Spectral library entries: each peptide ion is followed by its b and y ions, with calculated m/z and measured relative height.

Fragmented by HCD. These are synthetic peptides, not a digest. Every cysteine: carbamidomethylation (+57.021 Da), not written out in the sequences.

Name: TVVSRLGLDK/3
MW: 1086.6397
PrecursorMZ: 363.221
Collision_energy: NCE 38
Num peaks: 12
147.11 100 y1
201.12 33 b2
262.14 56 y2
357.22 4 b7 2+
375.22 5 y3
394.73 15 y7 2+
432.25 13 y4
444.27 18 y8 2+
545.33 9 y5
701.43 4 y6
788.46 34 y7
887.53 7 y8

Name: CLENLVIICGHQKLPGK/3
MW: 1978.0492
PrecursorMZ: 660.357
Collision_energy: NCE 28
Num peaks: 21
147.11 15 y1
204.13 3 y2
274.12 45 b2
301.19 72 y3
403.16 25 b3
414.27 11 y4
512.77 11 y9 2+
517.21 11 b4
569.31 26 y10 2+
625.86 28 y11 2+
630.29 20 b5
675.39 49 y12 2+
729.36 5 b6
731.93 23 y13 2+
788.95 38 y14 2+
853.47 100 y15 2+
864.51 9 y8
910.02 12 y16 2+
1024.54 11 y9
1137.62 9 y10
1250.70 5 y11

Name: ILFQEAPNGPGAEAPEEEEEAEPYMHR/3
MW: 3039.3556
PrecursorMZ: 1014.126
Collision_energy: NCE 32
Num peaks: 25
175.12 20 y1
227.18 35 b2
312.18 15 y2
352.17 5 y5 2+
374.24 5 b3
443.22 11 y3
631.34 6 b5
702.38 12 b6
703.33 100 y5
823.34 18 y13 2+
832.38 27 y6
858.86 7 y14 2+
903.41 32 y7
970.50 12 b9
1032.46 14 y8
1035.94 15 y18 2+
1064.45 17 y19 2+
1161.50 29 y9
1170.00 56 y21 2+
1205.52 14 y22 2+
1290.54 11 y10
1419.58 6 y11
1645.68 53 y13
1716.72 15 y14
1845.76 7 y15